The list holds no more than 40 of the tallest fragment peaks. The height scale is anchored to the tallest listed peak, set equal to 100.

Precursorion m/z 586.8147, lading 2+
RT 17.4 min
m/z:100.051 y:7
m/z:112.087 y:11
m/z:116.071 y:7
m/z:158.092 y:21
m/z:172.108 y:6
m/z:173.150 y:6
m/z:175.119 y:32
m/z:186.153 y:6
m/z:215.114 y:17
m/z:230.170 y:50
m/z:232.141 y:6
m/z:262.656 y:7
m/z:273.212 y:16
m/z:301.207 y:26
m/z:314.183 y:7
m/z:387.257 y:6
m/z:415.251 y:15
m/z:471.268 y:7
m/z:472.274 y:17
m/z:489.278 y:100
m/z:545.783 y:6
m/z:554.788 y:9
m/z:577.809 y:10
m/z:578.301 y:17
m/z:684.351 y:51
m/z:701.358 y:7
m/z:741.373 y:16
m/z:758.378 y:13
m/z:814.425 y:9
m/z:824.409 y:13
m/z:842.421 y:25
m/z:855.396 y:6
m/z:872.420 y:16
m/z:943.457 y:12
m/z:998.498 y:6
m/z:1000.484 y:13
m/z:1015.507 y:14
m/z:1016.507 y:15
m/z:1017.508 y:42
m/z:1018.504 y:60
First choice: [TMT6plex]-ANGPDGTVGR
Certainty: 99%
Other candidates: none in contention
PTMs: a TMT 6/10/11-plex tag on the N-terminus | Molecular formula: C45[13C]4H82N15[15N]O17 | Calculated mass: 1171.6148 Da | Cleavages seen: 8 of 9 | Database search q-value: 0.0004 | Protein: Ras-related protein Rab-27A (Rab27a, P23640) | Taxon: Rattus norvegicus | Neutral mass: 1171.615 Da | Residues whose order the peaks leave open: P4-D5
Interpreted peaks:
112.087: imm(R-NH3)
158.092: y1-NH3+
175.119: y1+
215.114: y2-NH3+
230.170: cleaved tag
232.141: y2+
273.212: a1+
301.207: b1+
314.183: y3-NH3+
387.257: a2+
415.251: b2+
471.268: y5-H2O+
472.274: b3+
489.278: y5+
577.809: p-H2O++
578.301: p-NH3++
684.351: b5+
701.358: y7+
741.373: b6+
758.378: y8+
814.425: a7+
824.409: b7-H2O+
842.421: b7+
855.396: y9-NH3+
872.420: y9+

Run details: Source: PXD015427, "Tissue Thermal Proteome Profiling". Species: Rattus norvegicus. Enzymatic digestion was performed using trypsin. Instrument: Q Exactive (fragmentation by HCD).